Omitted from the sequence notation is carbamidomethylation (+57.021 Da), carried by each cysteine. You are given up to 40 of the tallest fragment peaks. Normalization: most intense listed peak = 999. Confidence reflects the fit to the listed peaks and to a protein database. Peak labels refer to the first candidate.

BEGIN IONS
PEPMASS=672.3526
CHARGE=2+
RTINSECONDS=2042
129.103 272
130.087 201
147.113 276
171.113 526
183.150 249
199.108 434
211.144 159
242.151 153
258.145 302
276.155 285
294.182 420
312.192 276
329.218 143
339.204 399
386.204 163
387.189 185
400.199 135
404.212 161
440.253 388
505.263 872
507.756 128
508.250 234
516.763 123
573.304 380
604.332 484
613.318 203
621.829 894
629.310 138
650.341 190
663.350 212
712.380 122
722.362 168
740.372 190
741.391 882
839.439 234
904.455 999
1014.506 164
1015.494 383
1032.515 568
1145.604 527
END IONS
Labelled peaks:
y1-H2O: 129.10
y1-NH3: 130.09
y1: 147.11
a2: 171.11
PL-CO internal: 183.15
b2: 199.11
PL internal: 211.14
LQ internal: 242.15
y2-H2O: 258.15
y2: 276.16
b3-H2O: 294.18
b3: 312.19
PLQ internal: 339.20
y3-H2O: 386.20
y3-NH3: 387.19
YHV internal: 400.20
y3: 404.21
b4: 440.25
y4: 505.26
y8-H2O++: 507.76
y8-NH3++: 508.25
y8++: 516.76
y9++: 573.30
y5: 604.33
y10-NH3++: 613.32
y10++: 621.83
precursor-H2O++: 663.35
a6: 712.38
b6-H2O: 722.36
b6: 740.37
y6: 741.39
b7: 839.44
y7: 904.46
y8-H2O: 1014.51
y8-NH3: 1015.49
y8: 1032.52
y9: 1145.60
Proposed sequence: TPLQYHVTQEK
Assignment confidence: high, 99%
Other candidates: none
Molecular formula: C60H94N16O19
Theoretical neutral mass: 1342.6881 Da
Intensity explained: 96%
Bond coverage: 10 of 10
Source protein: Methionine-R-sulfoxide reductase B3 (MSRB3, Q8IXL7)
Organism: Homo sapiens
Residues the ladder does not order: none

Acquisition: The sample was prepared from Homo sapiens. The peptide ions were fragmented by HCD.